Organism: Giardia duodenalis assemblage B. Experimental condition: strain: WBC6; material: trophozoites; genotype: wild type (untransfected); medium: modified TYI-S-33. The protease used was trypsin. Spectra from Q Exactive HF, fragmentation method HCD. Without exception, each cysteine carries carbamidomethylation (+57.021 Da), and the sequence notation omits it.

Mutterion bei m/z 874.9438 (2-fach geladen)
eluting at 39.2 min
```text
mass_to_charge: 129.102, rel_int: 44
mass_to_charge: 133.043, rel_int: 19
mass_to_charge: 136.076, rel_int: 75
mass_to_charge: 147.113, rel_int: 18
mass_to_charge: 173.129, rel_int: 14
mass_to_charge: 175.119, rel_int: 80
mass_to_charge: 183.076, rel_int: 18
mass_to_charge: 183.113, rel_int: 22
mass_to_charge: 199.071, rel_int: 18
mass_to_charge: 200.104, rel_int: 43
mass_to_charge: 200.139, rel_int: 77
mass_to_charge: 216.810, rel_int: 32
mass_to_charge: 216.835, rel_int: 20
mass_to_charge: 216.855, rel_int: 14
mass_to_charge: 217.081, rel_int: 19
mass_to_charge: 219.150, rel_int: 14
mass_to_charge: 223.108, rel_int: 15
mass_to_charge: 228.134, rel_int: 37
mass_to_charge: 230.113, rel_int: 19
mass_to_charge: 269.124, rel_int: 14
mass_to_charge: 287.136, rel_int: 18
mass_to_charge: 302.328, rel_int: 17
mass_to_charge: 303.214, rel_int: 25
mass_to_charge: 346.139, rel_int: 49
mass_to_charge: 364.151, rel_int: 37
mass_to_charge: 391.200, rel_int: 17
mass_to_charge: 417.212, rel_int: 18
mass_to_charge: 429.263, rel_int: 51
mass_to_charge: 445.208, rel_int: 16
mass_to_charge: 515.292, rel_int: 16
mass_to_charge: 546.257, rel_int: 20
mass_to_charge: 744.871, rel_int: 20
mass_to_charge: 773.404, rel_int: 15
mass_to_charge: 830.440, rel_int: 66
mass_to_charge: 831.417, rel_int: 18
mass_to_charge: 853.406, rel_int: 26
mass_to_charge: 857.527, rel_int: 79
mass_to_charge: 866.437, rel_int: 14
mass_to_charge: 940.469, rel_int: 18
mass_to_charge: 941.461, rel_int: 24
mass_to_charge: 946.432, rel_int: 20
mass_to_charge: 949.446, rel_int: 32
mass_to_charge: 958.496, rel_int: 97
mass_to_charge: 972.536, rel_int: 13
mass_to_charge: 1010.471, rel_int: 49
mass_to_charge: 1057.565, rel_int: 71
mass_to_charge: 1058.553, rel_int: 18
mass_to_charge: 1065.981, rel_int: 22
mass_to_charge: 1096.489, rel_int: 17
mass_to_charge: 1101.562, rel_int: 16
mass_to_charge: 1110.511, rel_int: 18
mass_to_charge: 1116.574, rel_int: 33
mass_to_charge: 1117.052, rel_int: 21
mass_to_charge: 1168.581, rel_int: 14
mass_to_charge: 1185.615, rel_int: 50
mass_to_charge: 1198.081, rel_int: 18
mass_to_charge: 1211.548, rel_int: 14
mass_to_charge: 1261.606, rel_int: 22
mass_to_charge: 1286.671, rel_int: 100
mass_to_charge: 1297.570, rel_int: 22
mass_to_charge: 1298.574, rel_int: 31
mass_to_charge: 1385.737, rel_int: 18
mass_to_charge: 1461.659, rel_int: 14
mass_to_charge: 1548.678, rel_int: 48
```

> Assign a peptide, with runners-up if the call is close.
ESFVTQVQGENEILR - 0.99

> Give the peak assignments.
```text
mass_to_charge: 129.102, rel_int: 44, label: none
mass_to_charge: 133.043, rel_int: 19, label: none
mass_to_charge: 136.076, rel_int: 75, label: none
mass_to_charge: 147.113, rel_int: 18, label: none
mass_to_charge: 173.129, rel_int: 14, label: none
mass_to_charge: 175.119, rel_int: 80, label: y1
mass_to_charge: 183.076, rel_int: 18, label: none
mass_to_charge: 183.113, rel_int: 22, label: none
mass_to_charge: 199.071, rel_int: 18, label: b2-18
mass_to_charge: 200.104, rel_int: 43, label: none
mass_to_charge: 200.139, rel_int: 77, label: none
mass_to_charge: 216.810, rel_int: 32, label: none
mass_to_charge: 216.835, rel_int: 20, label: none
mass_to_charge: 216.855, rel_int: 14, label: none
mass_to_charge: 217.081, rel_int: 19, label: b2
mass_to_charge: 219.150, rel_int: 14, label: none
mass_to_charge: 223.108, rel_int: 15, label: none
mass_to_charge: 228.134, rel_int: 37, label: none
mass_to_charge: 230.113, rel_int: 19, label: none
mass_to_charge: 269.124, rel_int: 14, label: none
mass_to_charge: 287.136, rel_int: 18, label: none
mass_to_charge: 302.328, rel_int: 17, label: none
mass_to_charge: 303.214, rel_int: 25, label: none
mass_to_charge: 346.139, rel_int: 49, label: b3-18
mass_to_charge: 364.151, rel_int: 37, label: b3
mass_to_charge: 391.200, rel_int: 17, label: none
mass_to_charge: 417.212, rel_int: 18, label: none
mass_to_charge: 429.263, rel_int: 51, label: none
mass_to_charge: 445.208, rel_int: 16, label: b4-18
mass_to_charge: 515.292, rel_int: 16, label: none
mass_to_charge: 546.257, rel_int: 20, label: b5-18
mass_to_charge: 744.871, rel_int: 20, label: none
mass_to_charge: 773.404, rel_int: 15, label: y6
mass_to_charge: 830.440, rel_int: 66, label: y7
mass_to_charge: 831.417, rel_int: 18, label: none
mass_to_charge: 853.406, rel_int: 26, label: none
mass_to_charge: 857.527, rel_int: 79, label: none
mass_to_charge: 866.437, rel_int: 14, label: p-17^2
mass_to_charge: 940.469, rel_int: 18, label: y8-18
mass_to_charge: 941.461, rel_int: 24, label: y8-17
mass_to_charge: 946.432, rel_int: 20, label: none
mass_to_charge: 949.446, rel_int: 32, label: none
mass_to_charge: 958.496, rel_int: 97, label: y8
mass_to_charge: 972.536, rel_int: 13, label: none
mass_to_charge: 1010.471, rel_int: 49, label: none
mass_to_charge: 1057.565, rel_int: 71, label: y9
mass_to_charge: 1058.553, rel_int: 18, label: none
mass_to_charge: 1065.981, rel_int: 22, label: none
mass_to_charge: 1096.489, rel_int: 17, label: none
mass_to_charge: 1101.562, rel_int: 16, label: none
mass_to_charge: 1110.511, rel_int: 18, label: none
mass_to_charge: 1116.574, rel_int: 33, label: none
mass_to_charge: 1117.052, rel_int: 21, label: none
mass_to_charge: 1168.581, rel_int: 14, label: y10-17
mass_to_charge: 1185.615, rel_int: 50, label: y10
mass_to_charge: 1198.081, rel_int: 18, label: none
mass_to_charge: 1211.548, rel_int: 14, label: none
mass_to_charge: 1261.606, rel_int: 22, label: none
mass_to_charge: 1286.671, rel_int: 100, label: y11
mass_to_charge: 1297.570, rel_int: 22, label: none
mass_to_charge: 1298.574, rel_int: 31, label: none
mass_to_charge: 1385.737, rel_int: 18, label: y12
mass_to_charge: 1461.659, rel_int: 14, label: none
mass_to_charge: 1548.678, rel_int: 48, label: none
```

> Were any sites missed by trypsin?
Zero missed sites.

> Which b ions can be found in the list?
b2 and b3.